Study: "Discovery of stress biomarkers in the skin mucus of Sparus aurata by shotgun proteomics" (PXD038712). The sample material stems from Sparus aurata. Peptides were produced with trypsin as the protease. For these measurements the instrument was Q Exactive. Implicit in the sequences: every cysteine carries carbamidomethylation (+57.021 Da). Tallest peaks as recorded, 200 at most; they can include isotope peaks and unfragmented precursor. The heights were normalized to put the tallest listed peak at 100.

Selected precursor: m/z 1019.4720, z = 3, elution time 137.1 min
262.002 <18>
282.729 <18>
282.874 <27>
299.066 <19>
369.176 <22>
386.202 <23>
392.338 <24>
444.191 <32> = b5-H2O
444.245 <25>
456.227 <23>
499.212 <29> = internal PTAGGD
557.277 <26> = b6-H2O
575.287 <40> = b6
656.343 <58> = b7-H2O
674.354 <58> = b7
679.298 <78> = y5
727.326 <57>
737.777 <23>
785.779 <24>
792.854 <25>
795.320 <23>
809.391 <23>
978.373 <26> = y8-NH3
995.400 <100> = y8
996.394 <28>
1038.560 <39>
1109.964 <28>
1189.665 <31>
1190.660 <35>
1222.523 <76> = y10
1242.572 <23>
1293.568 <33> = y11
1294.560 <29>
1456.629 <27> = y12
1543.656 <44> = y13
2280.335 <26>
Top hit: TGTAMLVPTAGGDLDLSYANLNSDGTCWR [strong, 90%]
Molecular formula: C129H202N36O46S2
Calculated monoisotopic mass: 3055.4015 Da
Precursor mass error: -2.4 ppm
Intensity explained: 51%
Backbone bonds with an ion: 8 of 28
Organism: Sparus aurata
Observed mass: 3055.394 Da
Stretches of unproven order: T1-L6, P8-L16, N20-L21, N22-D24, G25-R29